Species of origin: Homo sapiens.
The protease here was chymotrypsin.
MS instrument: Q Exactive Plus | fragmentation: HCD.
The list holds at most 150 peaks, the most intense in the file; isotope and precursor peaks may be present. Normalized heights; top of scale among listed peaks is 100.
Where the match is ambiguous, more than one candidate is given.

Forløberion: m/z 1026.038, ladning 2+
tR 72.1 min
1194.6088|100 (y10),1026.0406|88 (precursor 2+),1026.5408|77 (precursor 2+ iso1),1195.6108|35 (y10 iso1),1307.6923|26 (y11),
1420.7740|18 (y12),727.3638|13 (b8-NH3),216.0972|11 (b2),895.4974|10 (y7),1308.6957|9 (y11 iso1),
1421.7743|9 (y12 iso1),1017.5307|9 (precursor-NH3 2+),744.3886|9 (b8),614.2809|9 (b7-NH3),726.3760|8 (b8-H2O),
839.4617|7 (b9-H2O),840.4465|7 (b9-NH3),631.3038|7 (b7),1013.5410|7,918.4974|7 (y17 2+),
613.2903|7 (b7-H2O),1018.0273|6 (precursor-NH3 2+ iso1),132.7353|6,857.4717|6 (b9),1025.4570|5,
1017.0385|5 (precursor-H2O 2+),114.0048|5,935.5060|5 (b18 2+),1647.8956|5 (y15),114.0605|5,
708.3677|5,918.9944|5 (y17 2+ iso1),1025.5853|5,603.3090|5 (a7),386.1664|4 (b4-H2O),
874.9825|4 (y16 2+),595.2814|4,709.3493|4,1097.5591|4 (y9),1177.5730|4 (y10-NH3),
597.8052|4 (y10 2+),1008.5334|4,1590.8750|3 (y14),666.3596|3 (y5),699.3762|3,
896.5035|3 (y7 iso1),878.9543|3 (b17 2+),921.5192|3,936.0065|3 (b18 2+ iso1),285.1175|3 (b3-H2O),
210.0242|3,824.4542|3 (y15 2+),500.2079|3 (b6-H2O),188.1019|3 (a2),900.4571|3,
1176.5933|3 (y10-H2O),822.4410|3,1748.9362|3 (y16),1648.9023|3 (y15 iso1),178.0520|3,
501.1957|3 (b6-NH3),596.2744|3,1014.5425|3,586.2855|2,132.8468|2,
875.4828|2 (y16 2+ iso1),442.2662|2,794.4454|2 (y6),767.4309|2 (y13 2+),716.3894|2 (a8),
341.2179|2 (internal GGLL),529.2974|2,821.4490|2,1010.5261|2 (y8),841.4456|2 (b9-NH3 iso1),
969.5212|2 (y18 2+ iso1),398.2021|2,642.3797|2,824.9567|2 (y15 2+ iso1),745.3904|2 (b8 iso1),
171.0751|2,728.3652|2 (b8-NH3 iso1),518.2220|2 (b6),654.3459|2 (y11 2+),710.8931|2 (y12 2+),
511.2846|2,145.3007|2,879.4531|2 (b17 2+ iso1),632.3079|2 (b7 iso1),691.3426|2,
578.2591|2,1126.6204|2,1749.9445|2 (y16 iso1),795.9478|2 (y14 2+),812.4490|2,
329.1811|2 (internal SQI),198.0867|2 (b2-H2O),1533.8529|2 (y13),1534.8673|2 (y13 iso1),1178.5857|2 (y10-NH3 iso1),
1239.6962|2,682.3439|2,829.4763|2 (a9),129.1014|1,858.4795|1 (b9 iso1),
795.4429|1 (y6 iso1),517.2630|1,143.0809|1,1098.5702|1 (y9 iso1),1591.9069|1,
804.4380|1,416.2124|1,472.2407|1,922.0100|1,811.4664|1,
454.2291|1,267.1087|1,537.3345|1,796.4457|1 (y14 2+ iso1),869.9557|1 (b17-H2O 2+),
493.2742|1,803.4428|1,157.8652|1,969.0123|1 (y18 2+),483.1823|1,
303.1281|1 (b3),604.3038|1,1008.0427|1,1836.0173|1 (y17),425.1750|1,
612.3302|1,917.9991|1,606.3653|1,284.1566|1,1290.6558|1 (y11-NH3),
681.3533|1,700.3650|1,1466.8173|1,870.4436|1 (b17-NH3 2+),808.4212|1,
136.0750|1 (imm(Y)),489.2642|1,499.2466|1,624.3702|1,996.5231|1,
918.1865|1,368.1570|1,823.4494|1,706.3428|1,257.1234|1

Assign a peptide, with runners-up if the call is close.
* NTSTGGLLLPSDTKRSQIY - firm